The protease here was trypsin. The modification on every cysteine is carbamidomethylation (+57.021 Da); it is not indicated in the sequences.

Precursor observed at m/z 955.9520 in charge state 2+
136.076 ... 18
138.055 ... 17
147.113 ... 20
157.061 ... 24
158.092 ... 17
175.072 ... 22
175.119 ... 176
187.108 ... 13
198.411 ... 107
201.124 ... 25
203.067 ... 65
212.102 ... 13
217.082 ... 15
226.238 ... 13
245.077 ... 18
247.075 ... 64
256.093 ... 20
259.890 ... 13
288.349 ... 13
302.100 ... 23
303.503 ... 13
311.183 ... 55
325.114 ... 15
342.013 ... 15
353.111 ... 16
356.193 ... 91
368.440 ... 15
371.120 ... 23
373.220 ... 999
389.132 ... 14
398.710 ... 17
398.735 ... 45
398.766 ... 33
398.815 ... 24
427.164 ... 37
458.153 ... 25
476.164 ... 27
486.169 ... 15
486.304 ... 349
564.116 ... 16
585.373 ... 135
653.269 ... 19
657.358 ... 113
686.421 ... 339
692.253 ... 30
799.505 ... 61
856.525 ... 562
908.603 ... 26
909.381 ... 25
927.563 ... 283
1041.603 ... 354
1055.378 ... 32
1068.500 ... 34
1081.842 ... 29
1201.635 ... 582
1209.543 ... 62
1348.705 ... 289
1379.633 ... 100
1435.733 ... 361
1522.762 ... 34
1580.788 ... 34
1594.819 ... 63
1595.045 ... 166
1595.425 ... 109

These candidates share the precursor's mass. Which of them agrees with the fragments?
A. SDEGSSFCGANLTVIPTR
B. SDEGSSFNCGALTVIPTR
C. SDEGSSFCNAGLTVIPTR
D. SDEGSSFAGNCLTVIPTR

The answer is C. The b and y ion matches total 14 for A, 14 for B, 17 for C and 13 for D.

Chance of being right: 99%
Peak annotations: 158.092 = y1-NH3; 175.072 = a2; 175.119 = y1; 201.124 = TV internal; 203.067 = b2; 217.082 = DE-CO internal; 245.077 = DE internal; 302.100 = DEG internal; 356.193 = y3-NH3; 371.120 = b4-H2O; 373.220 = y3; 389.132 = b4; 458.153 = b5-H2O; 476.164 = b5; 486.304 = y4; 585.373 = y5; 686.421 = y6; 692.253 = b7-H2O; 799.505 = y7; 856.525 = y8; 927.563 = y9; 1041.603 = y10; 1055.378 = b10; 1201.635 = y11; 1348.705 = y12; 1435.733 = y13; 1522.762 = y14